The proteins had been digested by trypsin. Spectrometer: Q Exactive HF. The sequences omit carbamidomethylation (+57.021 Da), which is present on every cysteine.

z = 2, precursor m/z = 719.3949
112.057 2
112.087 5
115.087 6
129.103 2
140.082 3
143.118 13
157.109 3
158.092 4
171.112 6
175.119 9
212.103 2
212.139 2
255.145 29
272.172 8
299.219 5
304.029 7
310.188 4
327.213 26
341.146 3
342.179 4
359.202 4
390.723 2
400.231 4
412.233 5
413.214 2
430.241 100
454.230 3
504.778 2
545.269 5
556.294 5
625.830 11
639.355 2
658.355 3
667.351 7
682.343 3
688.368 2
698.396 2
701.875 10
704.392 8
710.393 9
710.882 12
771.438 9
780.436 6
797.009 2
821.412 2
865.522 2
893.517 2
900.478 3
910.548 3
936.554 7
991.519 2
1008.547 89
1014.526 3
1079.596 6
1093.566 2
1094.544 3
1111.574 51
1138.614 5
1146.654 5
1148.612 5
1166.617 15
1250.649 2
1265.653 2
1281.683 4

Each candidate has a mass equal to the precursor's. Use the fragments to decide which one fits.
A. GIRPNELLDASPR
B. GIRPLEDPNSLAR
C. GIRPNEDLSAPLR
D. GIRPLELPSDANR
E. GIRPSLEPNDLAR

A fits best.

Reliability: 0.99
Fragment annotation: 430.241 [y4] | 1008.547 [b9] | 1111.574 [y10] | 255.145 [y2-NH3] | 327.213 [b3] | 1166.617 [b11] | 143.118 [a2] | 710.882 [p-NH3++] | 625.830 [y11-NH3++] | 175.119 [y1] | 710.393 [p-H2O++] | 771.438 [y7] | 272.172 [y2] | 667.351 [b6] | 171.112 [b2] | 780.436 [b7] | 412.233 [y4-H2O] | 1138.614 [a11] | 556.294 [y10++] | 299.219 [a3] | 545.269 [y5] | 1148.612 [b11-H2O] | 112.087 [immonium R-NH3] | 158.092 [y1-NH3] | 359.202 [y3] | 342.179 [y3-NH3] | 310.188 [b3-NH3] | 157.109 [y1-H2O] | 658.355 [y6] | 682.343 [int PNELLD] | 1014.526 [y9] | 454.230 [int PNEL] | 900.478 [y8] | 1094.544 [y10-NH3] | 341.146 [int PNE] | 1250.649 [y11-NH3] | 893.517 [b8] | 639.355 [a6] | 865.522 [a8] | 1093.566 [y10-H2O] | 991.519 [b9-NH3] | 212.103 [int PN] | 390.723 [b7++] | 504.778 [b9++] | 413.214 [y4-NH3]